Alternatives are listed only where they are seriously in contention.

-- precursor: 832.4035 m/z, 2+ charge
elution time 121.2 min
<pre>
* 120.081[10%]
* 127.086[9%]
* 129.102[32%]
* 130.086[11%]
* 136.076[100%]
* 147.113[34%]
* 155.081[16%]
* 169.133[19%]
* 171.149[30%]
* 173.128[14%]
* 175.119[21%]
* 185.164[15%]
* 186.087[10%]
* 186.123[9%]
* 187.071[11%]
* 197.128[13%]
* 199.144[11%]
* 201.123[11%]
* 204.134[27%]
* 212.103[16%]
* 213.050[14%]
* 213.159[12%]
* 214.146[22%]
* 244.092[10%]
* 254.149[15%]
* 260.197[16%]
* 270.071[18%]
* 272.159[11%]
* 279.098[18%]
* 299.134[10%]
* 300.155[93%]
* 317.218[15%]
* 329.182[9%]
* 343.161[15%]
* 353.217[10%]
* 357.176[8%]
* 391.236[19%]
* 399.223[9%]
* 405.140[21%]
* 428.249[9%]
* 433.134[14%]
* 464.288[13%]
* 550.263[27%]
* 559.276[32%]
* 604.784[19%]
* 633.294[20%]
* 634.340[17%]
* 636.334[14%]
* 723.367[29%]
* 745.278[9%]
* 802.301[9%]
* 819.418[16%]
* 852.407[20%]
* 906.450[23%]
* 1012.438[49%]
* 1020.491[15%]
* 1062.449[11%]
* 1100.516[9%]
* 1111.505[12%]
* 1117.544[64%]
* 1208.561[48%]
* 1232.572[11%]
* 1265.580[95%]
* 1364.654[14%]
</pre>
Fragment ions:
* 147.113 = y(1) +K
* 204.134 = y(2) +G
* 317.218 = y(3) +L
* 464.288 = y(4) +F
* 636.334 = y(6) +GD
* 723.367 = y(7) +S
* 852.407 = y(8) +E
* 1012.438 = y(9) +C[Carbamidomethyl]
* 1111.505 = y(10) +V
* 1208.561 = y(11) +P
* 604.784 = y(11) 2+
* 1265.580 = y(12) +G
* 633.294 = y(12) 2+
* 1364.654 = y(13) +V
* 187.071 = b(2) +AD
* 300.155 = b(3) +I
* 399.223 = b(4) +V
* 129.102 = y(1)-H2O
* 130.086 = y(1)-NH3
* 186.123 = y(2)-H2O
* 272.159 = a(3)
* 127.086 = int(GP-CO)
* 155.081 = int(GP)
* 169.133 = int(PV-CO)
* 185.164 = int(IV-CO)
* 197.128 = int(PV)
* 213.159 = int(IV)
* 254.149 = int(VGP)
* 353.217 = int(VGPV)
* 120.081 = immonium F
Likeliest peptide: ADIVGPVC[Carbamidomethyl]ESGDFLGK
P(correct): 99%
Chemical formula: C72H114N18O25S
Share of listed intensity explained: 52%
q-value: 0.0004
Measured neutral mass: 1662.792 Da

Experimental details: Enzyme used for proteolysis: trypsin.